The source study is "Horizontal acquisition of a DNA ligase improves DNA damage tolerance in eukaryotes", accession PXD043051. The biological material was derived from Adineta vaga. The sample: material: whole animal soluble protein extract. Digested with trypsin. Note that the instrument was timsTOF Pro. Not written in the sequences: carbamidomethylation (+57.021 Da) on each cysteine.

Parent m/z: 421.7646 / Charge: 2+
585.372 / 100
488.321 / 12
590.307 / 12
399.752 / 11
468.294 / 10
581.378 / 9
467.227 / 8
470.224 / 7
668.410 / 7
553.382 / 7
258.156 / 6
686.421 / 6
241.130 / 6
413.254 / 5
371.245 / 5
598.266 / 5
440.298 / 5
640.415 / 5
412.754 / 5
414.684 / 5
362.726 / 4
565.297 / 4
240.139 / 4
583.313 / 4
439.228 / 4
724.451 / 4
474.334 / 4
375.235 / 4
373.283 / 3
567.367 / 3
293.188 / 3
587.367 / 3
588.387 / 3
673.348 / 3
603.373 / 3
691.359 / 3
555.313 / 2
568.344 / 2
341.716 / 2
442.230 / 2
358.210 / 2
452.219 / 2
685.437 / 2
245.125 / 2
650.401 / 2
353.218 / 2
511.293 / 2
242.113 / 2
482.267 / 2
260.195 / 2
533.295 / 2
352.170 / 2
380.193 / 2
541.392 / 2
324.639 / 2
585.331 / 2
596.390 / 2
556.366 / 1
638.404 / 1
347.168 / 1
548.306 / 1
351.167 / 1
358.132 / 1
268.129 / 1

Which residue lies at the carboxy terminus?
It is arginine (R).

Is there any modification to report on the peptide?
No.

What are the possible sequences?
{"TRPLISR": 0.99}

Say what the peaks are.
585.372: y5; 488.321: y4; 468.294: b4; 581.378: b5; 668.410: b6; 553.382: a5; 258.156: b2; 241.130: b2-NH3; 413.254: prec-NH3 2+; 371.245: y6 2+; 440.298: a4; 640.415: a6; 412.754: prec-H2O 2+; 362.726: y6-NH3 2+; 724.451: y6-NH3; 375.235: y3; 567.367: y5-H2O; 293.188: y5 2+; 568.344: y5-NH3; 358.210: y3-NH3; 245.125: y2-NH3; 650.401: b6-H2O

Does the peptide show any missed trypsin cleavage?
Count: 0.

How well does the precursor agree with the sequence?
The mass error is +1.5 ppm, as the calculated m/z is 421.7640.

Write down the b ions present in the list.
b2, b4, b5 and b6.